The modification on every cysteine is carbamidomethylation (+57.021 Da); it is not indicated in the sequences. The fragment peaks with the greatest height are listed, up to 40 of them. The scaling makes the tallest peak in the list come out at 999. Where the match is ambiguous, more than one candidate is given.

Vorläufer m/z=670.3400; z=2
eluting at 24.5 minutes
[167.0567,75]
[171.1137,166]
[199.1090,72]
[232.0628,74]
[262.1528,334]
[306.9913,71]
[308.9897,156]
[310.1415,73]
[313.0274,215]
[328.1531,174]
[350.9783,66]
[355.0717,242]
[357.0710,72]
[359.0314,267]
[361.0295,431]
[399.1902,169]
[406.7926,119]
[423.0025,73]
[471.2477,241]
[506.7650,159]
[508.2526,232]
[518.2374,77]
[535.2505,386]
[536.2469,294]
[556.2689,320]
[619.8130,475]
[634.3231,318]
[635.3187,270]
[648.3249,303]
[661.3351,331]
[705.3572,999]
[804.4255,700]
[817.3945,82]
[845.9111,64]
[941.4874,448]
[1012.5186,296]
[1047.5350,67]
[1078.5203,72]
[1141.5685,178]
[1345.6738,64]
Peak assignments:
ion	m/z
a2	171.11
b2	199.11
y2	262.15
b3-H2O	310.14
b3	328.15
b4	399.19
y9++	471.25
y10++	506.77
a5	508.25
b5-H2O	518.24
y5	535.25
b5	536.25
y12++	619.81
y6	634.32
b6	635.32
prec-H2O++	661.34
y7	705.36
y8	804.43
y9	941.49
y10	1012.52
b11	1078.52
y11	1141.57
Call: TPEAHVAVGSESR
Estimated confidence: near certain, 99%
Precursor error: +9.4 ppm; Matched intensity: 70%; Cleavages seen: 9 of 12; Source protein: G2 and S phase-expressed protein 1 (GTSE1, Q9NYZ3); Organism: Homo sapiens; Order not fixed by the main ion series: G9-E11, S12-R13

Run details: The biological material was derived from Homo sapiens. Fragmented using HCD.